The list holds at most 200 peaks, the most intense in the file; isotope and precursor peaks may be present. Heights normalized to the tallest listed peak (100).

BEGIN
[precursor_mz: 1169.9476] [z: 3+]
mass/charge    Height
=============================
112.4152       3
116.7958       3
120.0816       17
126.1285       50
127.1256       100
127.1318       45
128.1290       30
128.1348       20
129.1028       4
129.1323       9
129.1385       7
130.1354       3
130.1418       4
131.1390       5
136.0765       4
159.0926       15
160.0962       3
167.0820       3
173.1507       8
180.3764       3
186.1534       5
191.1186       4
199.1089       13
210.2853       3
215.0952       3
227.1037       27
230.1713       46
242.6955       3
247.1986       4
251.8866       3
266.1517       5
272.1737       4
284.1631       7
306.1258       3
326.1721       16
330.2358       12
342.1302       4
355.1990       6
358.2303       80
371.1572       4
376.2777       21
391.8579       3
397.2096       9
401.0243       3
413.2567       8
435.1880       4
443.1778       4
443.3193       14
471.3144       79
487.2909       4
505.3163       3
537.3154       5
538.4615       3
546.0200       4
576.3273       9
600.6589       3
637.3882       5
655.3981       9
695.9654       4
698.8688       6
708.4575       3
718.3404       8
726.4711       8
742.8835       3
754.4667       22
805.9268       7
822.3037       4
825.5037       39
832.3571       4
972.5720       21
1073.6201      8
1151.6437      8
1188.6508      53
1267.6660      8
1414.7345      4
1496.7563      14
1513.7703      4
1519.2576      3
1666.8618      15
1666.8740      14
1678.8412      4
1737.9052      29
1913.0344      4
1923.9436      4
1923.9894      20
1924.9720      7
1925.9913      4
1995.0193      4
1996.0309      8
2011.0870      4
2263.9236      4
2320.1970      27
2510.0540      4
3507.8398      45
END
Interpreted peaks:
376.2777,y1 +K(+229.16)
505.3163,y2 +E
1151.6437,y5 +EC(+57.02)K(+229.16)
576.3273,y5++
1496.7563,y8 +TED
1666.8740,y10 +GL
1737.9052,y11 +A
1923.9894,y12 +W
1995.0193,y13 +A
2320.1970,y16 +PEV
1519.2576,y23++
358.2303,b1 +(+229.16)-Q
471.3144,b2 +I
655.3981,b4 +PS
754.4667,b5 +V
825.5037,b6 +A
972.5720,b7 +F
1073.6201,b8 +T
1188.6508,b9 +D
1414.7345,b11 +PE
637.3882,b4-H2O
1267.6660,b10-H2O
330.2358,a1
443.3193,a2
726.4711,a5
3507.8398,prec
199.1089,internal-PE-CO
227.1037,internal-PE
266.1517,internal-PSV-H2O
284.1631,internal-PSV
326.1721,internal-PEV
342.1302,internal-DPE
355.1990,internal-PSVA
397.2096,internal-PEVA
435.1880,internal-AFTD
443.1778,internal-TDPE
120.0816,imm(F)
159.0926,imm(W)
230.1713,whole tag
126.1285,reporter ion
127.1256,reporter ion
127.1318,reporter ion
128.1290,reporter ion
128.1348,reporter ion
129.1323,reporter ion
129.1385,reporter ion
130.1354,reporter ion
130.1418,reporter ion
131.1390,reporter ion
160.0962,imm(W) 13C
1996.0309,y13 13C
Match: (+229.16)-QIPSVAFTDPEVAWAGLTEDEC(+57.02)K(+229.16)EK(+229.16)
Certainty: 0.99
PTMs: a TMT 6/10/11-plex tag on the N-terminus, carbamidomethylation on C22, a TMT 6/10/11-plex tag on K23 and a TMT 6/10/11-plex tag on K25
Formula: C148[13C]12H250N33[15N]3O49S
Calculated monoisotopic mass: 3506.8212 Da
Precursor error: -0.1 ppm
Bonds covered: 17 of 24
Protein's organism: Cupriavidus necator
Neutral mass: 3506.821 Da

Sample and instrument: This one is from Cupriavidus necator H16. Sample conditions: strain: H16; material: cells. Protease: trypsin. These spectra were measured on Q Exactive. Note that fragments of known charge are reported as if singly charged.